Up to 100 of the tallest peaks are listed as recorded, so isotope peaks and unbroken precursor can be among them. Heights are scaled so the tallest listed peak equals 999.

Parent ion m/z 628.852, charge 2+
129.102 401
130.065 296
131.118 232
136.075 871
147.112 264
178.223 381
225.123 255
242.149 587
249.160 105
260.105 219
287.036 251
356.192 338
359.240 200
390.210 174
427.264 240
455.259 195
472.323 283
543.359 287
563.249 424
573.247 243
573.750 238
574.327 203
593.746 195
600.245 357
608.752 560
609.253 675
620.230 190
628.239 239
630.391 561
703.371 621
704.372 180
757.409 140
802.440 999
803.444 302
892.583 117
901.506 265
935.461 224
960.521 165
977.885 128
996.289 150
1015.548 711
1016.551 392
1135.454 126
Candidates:
1. LQNVVEALTNR	99%
Formula: C53H93N17O18 | Monoisotopic mass: 1255.6884 Da | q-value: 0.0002 | Protein match: von Willebrand factor, type A (MSMEI_3556, I7GBT4) | Residues: 592-602 | Species: Mycolicibacterium smegmatis
Ion assignments: b2-NH3 (225.123) | b2 (242.149) | b3 (356.192) | y3 (390.210) | a4 (427.264) | b4 (455.259) | y5 (574.327) | y6 (703.371) | y6 isotope (704.372) | y7 (802.440) | y7 isotope (803.444) | y8 (901.506) | y9 (1015.548) | y9 isotope (1016.551)
Probable second peptide in the scan: ALKIDSEYNGYSAIAIR [z=3] - y3 (359.240) | y4 (472.323) | y5 (543.359) | y6 (630.391) | b7 (757.409)

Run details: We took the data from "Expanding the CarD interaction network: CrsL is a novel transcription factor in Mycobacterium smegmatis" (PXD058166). Origin (species): Mycolicibacterium smegmatis. The sample: material: cells; genotype: wild type (untagged); time: stationary phase (24 h); medium: Middlebrook 7H9 with 0.2% glycerol and 0.05% Tween 80; extract: anti-FLAG immunoprecipitation eluate. The proteins were cleaved with trypsin. Peptides were fragmented with HCD and the spectra were recorded on Orbitrap Fusion Lumos.